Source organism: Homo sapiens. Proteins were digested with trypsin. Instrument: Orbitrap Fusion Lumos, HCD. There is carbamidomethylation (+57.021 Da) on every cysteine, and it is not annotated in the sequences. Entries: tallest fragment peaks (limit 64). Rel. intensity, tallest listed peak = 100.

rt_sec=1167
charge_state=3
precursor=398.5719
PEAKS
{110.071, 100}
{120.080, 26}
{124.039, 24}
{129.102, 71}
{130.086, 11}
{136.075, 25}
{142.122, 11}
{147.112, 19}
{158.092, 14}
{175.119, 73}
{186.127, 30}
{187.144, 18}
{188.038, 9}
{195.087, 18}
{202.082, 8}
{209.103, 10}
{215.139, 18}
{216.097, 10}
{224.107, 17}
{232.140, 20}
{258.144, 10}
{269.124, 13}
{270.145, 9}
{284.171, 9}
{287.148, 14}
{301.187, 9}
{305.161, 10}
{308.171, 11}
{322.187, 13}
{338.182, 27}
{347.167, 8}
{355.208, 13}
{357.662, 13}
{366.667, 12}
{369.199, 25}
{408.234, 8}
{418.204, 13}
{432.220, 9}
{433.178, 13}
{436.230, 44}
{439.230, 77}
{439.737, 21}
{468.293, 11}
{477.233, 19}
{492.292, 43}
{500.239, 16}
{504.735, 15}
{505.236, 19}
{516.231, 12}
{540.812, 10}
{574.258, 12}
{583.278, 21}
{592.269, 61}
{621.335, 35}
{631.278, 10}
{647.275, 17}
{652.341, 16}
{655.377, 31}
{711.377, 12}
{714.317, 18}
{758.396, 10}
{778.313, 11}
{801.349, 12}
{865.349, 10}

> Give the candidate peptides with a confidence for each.
LKLQNELAHK
Posterior probability: 99%
Other contenders: none

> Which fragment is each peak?
imm. H (110.071); y1-H2O (129.102); y1-NH3 (130.086); y1 (147.112); y2 (284.171); y3-NH3 (338.182); y3 (355.208); y4 (468.293); y9++ (540.812); y6 (711.377)

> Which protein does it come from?
Uveal autoantigen with coiled-coil domains and ankyrin repeats (UACA, Q9BZF9), residues 461 to 470.